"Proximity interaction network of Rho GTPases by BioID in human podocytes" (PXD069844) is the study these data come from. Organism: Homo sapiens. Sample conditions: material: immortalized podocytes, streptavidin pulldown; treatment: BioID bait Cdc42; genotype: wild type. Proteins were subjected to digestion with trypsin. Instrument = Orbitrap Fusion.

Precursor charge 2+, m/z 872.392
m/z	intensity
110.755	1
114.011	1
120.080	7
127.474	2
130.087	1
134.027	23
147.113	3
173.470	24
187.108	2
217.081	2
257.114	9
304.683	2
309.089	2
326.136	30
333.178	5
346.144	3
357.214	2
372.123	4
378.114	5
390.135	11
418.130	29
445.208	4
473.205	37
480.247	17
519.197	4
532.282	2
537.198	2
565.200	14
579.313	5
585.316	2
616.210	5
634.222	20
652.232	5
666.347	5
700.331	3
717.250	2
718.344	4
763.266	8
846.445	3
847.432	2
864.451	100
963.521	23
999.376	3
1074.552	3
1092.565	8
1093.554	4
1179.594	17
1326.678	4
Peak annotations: y1 +K 147.113 | y3 +GE 333.178 | y4 +F 480.247 | y5 +V 579.313 | y6 +S 666.347 | y8 +PT 864.451 | y9 +V 963.521 | y10 +E 1092.565 | y11 +S 1179.594 | b2 +(+27.99)-ID 257.114 | b3 +C(+58.01) 418.130 | b4 +F 565.200 | b5 +S 652.232 | y1-NH3 130.087 | y8-H2O 846.445 | y8-NH3 847.432 | y10-H2O 1074.552 | b5-H2O 634.222 | b6-H2O 763.266 | a3 390.135 | SV internal 187.108 | SE internal 217.081 | PTSVF internal 532.282 | immonium F 120.080
Best match: (+27.99)-IDC(+58.01)FSEVPTSVFGEK
Assignment confidence: strong
Monoisotopic mass: 1742.7709 Da
Bonds covered: 11 of 14
Protein match: Nucleolar protein 56 (NOP56, O00567)
Position in protein: 382-396
Protein's organism: Homo sapiens
Measured neutral mass: 1742.769 Da
Order not shown by the fragments: I1-D2, P8-T9, G13-E14